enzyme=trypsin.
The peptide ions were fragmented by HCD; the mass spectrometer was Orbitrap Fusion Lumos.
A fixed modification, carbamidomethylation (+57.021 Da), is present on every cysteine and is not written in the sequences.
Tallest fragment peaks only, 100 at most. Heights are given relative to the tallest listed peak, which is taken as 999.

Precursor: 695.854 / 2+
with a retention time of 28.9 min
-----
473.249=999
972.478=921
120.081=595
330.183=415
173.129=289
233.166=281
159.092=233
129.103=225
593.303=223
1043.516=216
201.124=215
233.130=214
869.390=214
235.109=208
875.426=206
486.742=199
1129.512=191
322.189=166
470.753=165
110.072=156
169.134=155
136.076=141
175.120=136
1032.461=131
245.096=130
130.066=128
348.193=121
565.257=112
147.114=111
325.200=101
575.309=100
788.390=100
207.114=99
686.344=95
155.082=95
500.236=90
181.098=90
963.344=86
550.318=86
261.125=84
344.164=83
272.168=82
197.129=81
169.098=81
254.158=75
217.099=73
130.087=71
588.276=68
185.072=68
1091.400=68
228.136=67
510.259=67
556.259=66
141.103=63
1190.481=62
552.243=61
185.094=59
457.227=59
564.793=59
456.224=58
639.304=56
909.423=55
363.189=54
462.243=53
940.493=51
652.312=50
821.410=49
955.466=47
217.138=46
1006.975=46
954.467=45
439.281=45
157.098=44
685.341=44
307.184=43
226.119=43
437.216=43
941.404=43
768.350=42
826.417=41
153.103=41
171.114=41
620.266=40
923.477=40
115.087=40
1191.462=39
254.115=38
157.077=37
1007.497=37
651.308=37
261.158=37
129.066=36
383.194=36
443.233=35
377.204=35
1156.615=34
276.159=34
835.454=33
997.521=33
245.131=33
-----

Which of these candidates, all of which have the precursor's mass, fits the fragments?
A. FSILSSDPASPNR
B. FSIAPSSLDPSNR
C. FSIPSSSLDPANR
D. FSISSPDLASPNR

It is B, FSIAPSSLDPSNR. For the b and y ions, the match counts are 6 for A, 10 for B, 5 for C and 6 for D.

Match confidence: very high, 99%
Assignments: y1 175.120; y4 473.249; y5 588.276; y7 788.390; y8 875.426; y9 972.478; y9++ 486.742; y10 1043.516; b2 235.109; b3 348.193; y4-NH3 456.224; y9-H2O 954.467; b2-H2O 217.099; b3-H2O 330.183; a2 207.114; int. PSSLD 500.236; F immonium 120.081; y9-H2O M+1 955.466